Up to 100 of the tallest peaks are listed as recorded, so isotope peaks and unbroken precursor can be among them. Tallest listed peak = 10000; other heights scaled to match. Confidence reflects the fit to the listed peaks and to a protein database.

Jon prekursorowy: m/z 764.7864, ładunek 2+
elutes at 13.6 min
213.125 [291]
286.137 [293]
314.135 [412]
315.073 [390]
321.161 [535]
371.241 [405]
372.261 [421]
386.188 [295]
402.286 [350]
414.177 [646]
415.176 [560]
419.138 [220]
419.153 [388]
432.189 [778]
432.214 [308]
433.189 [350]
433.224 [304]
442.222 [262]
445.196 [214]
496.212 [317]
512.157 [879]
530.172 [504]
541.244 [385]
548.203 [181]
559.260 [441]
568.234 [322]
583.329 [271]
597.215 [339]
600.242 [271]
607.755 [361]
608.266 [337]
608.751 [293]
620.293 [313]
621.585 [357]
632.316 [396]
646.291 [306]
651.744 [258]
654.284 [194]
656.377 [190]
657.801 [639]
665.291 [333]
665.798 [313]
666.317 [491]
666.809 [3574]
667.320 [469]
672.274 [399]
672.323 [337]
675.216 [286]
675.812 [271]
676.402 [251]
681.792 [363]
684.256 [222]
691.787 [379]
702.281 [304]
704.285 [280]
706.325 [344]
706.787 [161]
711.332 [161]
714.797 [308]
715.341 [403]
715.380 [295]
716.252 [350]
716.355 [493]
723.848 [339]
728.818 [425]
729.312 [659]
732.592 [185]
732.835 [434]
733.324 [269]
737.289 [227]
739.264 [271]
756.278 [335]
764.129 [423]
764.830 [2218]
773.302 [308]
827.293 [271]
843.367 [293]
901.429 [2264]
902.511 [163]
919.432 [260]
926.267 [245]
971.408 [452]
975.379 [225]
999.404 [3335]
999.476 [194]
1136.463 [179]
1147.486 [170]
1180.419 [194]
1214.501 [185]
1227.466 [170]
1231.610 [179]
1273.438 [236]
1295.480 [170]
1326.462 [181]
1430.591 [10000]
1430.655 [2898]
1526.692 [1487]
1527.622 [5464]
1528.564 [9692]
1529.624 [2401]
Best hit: S[Phospho]FSQPEAGGS[Phospho]HHK (high, 90%)
Molecular formula: C58H87N19O26P2; Bond coverage: 4 of 12; From protein: Heterogeneous nuclear ribonucleoprotein L-like (HNRNPLL, Q8WVV9); Protein positions: 59-71; Species: Homo sapiens; Precursor neutral mass: 1527.558 Da; Residues the ladder does not order: S1-F2, S3-Q4, P5-E6, G8-K13
Interpreted peaks:
b2	315.07
b4-H3PO4	432.19
b4-H3PO4 13C	433.19
b4-H2O	512.16
b4	530.17
y11 2+	607.76
y12-H2O 2+	672.27
y6-H2O	684.26
y6	702.28
b7-H3PO4	729.31
prec-NH3 2+	756.28
y7	773.30
b7	827.29
b9-H3PO4	843.37
y9-H3PO4	901.43
y9	999.40
y11	1214.50
prec	1528.56

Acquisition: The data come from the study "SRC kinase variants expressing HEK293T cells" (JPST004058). The sample was sourced from Homo sapiens. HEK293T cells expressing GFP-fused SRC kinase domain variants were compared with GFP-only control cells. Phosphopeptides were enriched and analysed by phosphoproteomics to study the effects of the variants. Recorded for this sample: strain: HEK293T; material: cell lysate; extract: TiO2 phosphopeptide enrichment; genotype: GFP only (control). The digesting enzyme was trypsin.